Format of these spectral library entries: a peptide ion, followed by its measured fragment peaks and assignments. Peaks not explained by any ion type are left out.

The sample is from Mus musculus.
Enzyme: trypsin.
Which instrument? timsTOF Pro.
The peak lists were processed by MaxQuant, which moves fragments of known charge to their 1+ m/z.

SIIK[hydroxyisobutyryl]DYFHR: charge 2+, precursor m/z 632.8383
459.247:2% y3
528.338:1% b4
622.309:4% y4
643.365:2% b5
737.336:15% y5
933.457:1% y6-H2O
951.468:17% y6
1046.539:1% y7-H2O
1064.553:25% y7
1090.557:1% b8
1177.638:1% y8
1264.669:100% precursor
Posterior probability: 90%